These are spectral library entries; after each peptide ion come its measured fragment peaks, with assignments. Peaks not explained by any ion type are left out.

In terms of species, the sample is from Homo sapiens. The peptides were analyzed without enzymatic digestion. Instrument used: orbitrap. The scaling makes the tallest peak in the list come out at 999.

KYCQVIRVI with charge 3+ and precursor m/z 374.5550
132.102 ... 53 "y1"
136.076 ... 518 "imm Y"
292.167 ... 60 "b2"
370.245 ... 73 "y3-NH3"
387.273 ... 480 "y3"
395.176 ... 100 "b3"
500.357 ... 999 "y4"
506.208 ... 95 "b4-NH3"
523.235 ... 63 "b4"
599.426 ... 158 "y5"
Confidence: near certain

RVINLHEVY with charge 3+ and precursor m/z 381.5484
120.081 ... 288 "b2-NH3 2+"
136.076 ... 889 "imm Y"
182.082 ... 295 "y1"
228.183 ... 53 "a2"
256.178 ... 107 "b2"
369.262 ... 37 "b3"
483.305 ... 186 "b4"
568.394 ... 471 "a5"
596.389 ... 999 "b5"
705.455 ... 426 "a6"
733.448 ... 354 "b6"
834.499 ... 75 "a7"
862.492 ... 267 "b7"
Confidence: near certain

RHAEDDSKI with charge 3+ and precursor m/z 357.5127
84.045 ... 99 "imm E-H2O"
84.081 ... 426 "imm K-NH3"
86.097 ... 999 "imm L/I"
102.055 ... 123 "imm E"
110.072 ... 145 "imm H"
132.102 ... 284 "y1"
147.587 ... 123 "b2 2+"
183.105 ... 83 "b3 2+"
294.167 ... 310 "b2"
305.140 ... 126 "b5 2+"
365.203 ... 183 "b3"
494.246 ... 286 "b4"
609.273 ... 112 "b5"
724.300 ... 846 "b6"
811.331 ... 135 "b7"
1070.527 ... 415 "parent"
Confidence: near certain